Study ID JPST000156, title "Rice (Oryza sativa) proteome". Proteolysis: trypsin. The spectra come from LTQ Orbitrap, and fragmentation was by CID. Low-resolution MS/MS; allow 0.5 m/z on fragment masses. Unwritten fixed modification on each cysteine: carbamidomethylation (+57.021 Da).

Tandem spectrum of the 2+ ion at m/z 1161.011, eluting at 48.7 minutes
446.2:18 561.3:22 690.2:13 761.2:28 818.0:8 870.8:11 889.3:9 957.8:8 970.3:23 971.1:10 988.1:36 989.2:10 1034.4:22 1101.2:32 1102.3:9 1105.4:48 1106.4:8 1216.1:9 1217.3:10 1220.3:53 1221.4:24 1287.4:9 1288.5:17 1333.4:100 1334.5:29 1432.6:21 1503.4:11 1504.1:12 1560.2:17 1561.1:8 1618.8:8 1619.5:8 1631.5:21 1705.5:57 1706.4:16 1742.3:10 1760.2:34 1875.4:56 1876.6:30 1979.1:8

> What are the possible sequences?
1) LCDQVSDAVLDACLAEDPDSK: 90%

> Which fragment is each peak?
446.2: y4+
561.3: y5+
690.2: y6+
761.2: y7+
1034.4: y9+
1105.4: y10+
1220.3: y11+
1333.4: y12+
1432.6: y13+
1503.4: y14+
1618.8: y15+
1705.5: y16+
818.0: b7+
889.3: b8+
988.1: b9+
1101.2: b10+
1287.4: b12+
1631.5: b15+
1875.4: b17+
957.8: y18-H2O++
970.3: b9-H2O+
989.2: b9+ M+1
1102.3: b10+ M+1
1106.4: y10+ M+1
1221.4: y11+ M+1
1334.5: y12+ M+1
1706.4: y16+ M+1
1876.6: b17+ M+1

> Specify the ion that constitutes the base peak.
m/z 1333.4 corresponds to y12+, i.e. the last 12 residues (LDACLAEDPDSK), charge 1+.

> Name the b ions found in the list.
b7, b8, b9, b10, b12, b15 and b17.